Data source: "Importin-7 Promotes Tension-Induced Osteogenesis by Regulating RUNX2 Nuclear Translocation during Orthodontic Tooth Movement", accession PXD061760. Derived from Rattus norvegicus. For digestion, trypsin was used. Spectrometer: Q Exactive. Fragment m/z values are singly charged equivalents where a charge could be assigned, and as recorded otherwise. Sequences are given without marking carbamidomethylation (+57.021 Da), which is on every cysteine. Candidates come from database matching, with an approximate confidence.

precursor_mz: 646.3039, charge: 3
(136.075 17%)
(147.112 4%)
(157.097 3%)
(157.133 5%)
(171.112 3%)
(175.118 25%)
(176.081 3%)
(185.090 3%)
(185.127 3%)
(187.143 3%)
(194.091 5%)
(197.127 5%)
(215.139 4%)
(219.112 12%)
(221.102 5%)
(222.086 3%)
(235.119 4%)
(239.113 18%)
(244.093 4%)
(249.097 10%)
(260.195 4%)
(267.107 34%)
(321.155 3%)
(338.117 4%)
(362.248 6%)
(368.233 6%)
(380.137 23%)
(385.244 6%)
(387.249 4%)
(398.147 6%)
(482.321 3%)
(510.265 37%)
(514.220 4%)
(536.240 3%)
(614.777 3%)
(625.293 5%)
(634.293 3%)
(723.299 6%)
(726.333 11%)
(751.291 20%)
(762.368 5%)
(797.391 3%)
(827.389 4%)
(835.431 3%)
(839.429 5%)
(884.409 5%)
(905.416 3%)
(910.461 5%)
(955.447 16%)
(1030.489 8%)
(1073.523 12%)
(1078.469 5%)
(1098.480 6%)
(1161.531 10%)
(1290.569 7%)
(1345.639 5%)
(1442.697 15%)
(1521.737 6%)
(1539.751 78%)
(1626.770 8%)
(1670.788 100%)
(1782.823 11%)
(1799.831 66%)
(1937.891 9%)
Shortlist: unidentified
Precursor neutral mass: 1935.890 Da